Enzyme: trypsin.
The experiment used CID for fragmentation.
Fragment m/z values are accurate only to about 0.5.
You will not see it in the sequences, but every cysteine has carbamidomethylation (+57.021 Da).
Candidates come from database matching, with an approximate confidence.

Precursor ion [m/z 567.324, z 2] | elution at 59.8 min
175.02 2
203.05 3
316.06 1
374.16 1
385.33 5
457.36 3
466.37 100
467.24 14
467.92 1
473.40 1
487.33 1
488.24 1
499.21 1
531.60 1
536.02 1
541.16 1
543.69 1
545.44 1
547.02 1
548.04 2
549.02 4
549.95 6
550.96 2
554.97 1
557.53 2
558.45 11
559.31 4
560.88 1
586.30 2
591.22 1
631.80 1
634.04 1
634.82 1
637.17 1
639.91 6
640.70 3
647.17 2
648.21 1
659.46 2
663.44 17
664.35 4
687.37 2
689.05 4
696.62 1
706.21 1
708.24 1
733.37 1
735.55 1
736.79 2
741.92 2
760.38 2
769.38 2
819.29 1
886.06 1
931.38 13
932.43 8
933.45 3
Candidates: {"AMPTFVLLNK": 0.99}
PTMs: none
Elemental formula: C53H88N12O13S
Bonds covered: 3 of 9
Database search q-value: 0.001
Neutral mass: 1132.633 Da
Stretches of unproven order: A1-M2, P3-F5, L7-K10
Assigned peaks:
- 203.05: b2
- 466.37: y8²⁺
- 548.04: b5
- 558.45: prec-H2O²⁺
- 647.17: b6
- 931.38: y8
- 932.43: y8+i